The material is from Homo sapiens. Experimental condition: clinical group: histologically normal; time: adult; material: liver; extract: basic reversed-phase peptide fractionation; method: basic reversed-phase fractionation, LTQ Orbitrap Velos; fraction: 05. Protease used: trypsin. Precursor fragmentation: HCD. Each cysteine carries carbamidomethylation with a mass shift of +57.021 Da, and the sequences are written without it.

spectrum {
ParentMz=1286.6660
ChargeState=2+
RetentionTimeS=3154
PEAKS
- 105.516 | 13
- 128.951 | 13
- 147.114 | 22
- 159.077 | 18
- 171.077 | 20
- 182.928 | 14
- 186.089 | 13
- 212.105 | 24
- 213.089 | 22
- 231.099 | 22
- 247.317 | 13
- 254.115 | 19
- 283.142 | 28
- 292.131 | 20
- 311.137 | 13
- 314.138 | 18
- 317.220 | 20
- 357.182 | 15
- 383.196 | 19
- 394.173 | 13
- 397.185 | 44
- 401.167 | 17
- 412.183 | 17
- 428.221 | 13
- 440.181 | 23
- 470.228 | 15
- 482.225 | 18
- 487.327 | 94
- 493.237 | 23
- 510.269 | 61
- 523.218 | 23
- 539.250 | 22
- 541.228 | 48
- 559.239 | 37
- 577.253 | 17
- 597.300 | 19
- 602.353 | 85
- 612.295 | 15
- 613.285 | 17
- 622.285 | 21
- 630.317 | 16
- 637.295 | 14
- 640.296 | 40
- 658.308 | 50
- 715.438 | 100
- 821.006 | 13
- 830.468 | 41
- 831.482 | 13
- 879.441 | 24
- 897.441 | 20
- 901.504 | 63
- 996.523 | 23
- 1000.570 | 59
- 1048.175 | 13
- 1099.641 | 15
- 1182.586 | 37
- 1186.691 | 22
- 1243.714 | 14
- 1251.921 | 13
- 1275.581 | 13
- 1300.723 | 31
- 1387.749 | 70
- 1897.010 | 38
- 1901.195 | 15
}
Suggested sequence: GTSTETVPNANISGGSVVADLN[+0.9840]GLAVK (confidence 0.99)
Mods: deamidation on N22; Elemental formula: C108H182N30O42; Theoretical neutral mass: 2571.3028 Da; Precursor error: +5.7 ppm; Matched intensity: 58%; Cleavages seen: 14 of 26; Source protein: Aldehyde oxidase (AOX1, Q06278); Neutral mass: 2571.317 Da
Peak assignments: y1 = 147.114; b2 = 159.077; int(NA) = 186.089; int(PN) = 212.105; int(TE-H2O) = 213.089; int(TE) = 231.099; int(PNA) = 283.142; y3 = 317.220; int(PNAN) = 397.185; int(DLN[+0.9840]G) = 401.167; y5 = 487.327; int(PNANI) = 510.269; b6-H2O = 559.239; b6 = 577.253; int(PNANIS) = 597.300; y6 = 602.353; b7-H2O = 658.308; y7 = 715.438; y8 = 830.468; y9 = 901.504; y10 = 1000.570; y11 = 1099.641; y14 = 1300.723; y15 = 1387.749; y20 = 1897.010